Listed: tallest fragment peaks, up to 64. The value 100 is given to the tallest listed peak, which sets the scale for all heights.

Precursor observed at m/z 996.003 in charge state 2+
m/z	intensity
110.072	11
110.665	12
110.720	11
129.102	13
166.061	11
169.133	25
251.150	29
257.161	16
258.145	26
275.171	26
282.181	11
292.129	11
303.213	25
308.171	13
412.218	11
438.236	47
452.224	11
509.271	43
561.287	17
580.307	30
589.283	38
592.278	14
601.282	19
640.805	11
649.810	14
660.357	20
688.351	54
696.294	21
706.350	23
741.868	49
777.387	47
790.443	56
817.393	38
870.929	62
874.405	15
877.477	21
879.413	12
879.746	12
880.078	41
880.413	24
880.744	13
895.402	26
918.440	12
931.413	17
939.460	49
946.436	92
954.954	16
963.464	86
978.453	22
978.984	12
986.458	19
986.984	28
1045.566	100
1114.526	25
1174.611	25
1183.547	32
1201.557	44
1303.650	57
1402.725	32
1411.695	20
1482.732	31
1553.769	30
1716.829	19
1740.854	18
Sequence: IHGSGHVEEPASPLAAYQK
Estimated probability: 99%
Runners-up: none found
Molecular formula: C88H135N25O28 | Theoretical neutral mass: 1989.9908 Da | Cleavages seen: 15 of 18 | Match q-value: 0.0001 | Protein's organism: Homo sapiens | Neutral mass: 1989.991 Da
Peak annotations: y2 +QK = 275.17 | y3 +Y = 438.24 | y4 +A = 509.27 | y5 +A = 580.31 | y7 +PL = 790.44 | y8 +S = 877.48 | y10 +PA = 1045.57 | y11 +E = 1174.61 | y12 +E = 1303.65 | y13 +V = 1402.73 | y17 = 1740.85 | y17++ = 870.93 | y18++ +H = 939.46 | b2 +IH = 251.15 | b3 +G = 308.17 | b5 +SG = 452.22 | b6 +H = 589.28 | b7 +V = 688.35 | b8 +E = 817.39 | b9 +E = 946.44 | b11 +PA = 1114.53 | b12 +S = 1201.56 | b12++ = 601.28 | b13++ +P = 649.81 | b14 +L = 1411.70 | b14++ = 706.35 | b15 +A = 1482.73 | b15++ = 741.87 | b16 +A = 1553.77 | b16++ = 777.39 | b17 +Y = 1716.83 | y1-H2O = 129.10 | y2-H2O = 257.16 | y2-NH3 = 258.15 | b12-H2O = 1183.55 | b12-H2O++ = 592.28 | b13-H2O++ = 640.81 | a6 = 561.29 | a7 = 660.36 | a9 = 918.44 | int. PLA = 282.18 | int. YQ = 292.13 | imm(H) = 110.07

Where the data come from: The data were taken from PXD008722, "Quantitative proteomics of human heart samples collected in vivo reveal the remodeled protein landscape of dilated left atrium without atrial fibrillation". The biological source of the sample is Homo sapiens. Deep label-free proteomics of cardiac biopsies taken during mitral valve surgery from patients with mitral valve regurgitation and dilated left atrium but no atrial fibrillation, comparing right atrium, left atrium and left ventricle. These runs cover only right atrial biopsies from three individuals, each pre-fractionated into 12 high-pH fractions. Recorded for this sample: material: right atrium biopsy; clinical group: mitral valve regurgitation; fraction: 8. Digested with trypsin. The mass spectrometer used was Q Exactive, with HCD as the fragmentation method.